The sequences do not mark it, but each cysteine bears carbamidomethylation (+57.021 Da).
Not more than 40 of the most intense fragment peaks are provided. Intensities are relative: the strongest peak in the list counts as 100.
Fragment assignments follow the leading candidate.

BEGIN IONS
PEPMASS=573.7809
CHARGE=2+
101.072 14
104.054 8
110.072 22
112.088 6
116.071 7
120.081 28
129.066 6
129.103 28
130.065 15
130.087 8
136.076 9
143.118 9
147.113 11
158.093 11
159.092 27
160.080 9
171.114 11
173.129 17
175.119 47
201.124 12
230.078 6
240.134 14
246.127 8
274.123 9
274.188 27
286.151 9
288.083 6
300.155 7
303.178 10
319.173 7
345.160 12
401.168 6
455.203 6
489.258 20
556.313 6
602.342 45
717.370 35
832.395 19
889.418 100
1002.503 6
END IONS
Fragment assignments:
immonium Q: 101.072
immonium R-NH3: 112.088
int(IG-CO): 143.118
y1-NH3: 158.093
immonium W: 159.092
int(IG): 171.114
int(SI-CO): 173.129
y1: 175.119
int(SI): 201.124
b3-H2O: 240.134
y2-NH3: 286.151
int(GDD): 288.083
y2: 303.178
int(IGDD): 401.168
y3: 489.258
y4: 602.342
y5: 717.370
y6: 832.395
y7: 889.418
y8: 1002.503
Potential peptides: {"GSIGDDLWQR": "very strong"}
PTMs: none
Monoisotopic mass: 1145.5465 Da
Precursor error: +0.6 ppm
Share of listed intensity explained: 64%
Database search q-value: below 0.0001
Protein match: Translocation protein (NCU02681, Q7SH48)
Location: 109-118
Precursor neutral mass: 1145.547 Da

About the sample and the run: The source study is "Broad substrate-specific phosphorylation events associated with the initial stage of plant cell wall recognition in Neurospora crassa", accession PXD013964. Organism: Neurospora crassa. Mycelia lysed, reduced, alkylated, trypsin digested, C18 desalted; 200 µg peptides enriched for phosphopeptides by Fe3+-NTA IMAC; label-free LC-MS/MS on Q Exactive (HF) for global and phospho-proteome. Conditions of this sample: strain: FGSC 2489; genotype: wild type; medium: Vogel's salts, pre-grown on 2% sucrose; treatment: cellobiose; dose: 0.5%; time: 2 minute. Proteolytic enzyme: trypsin.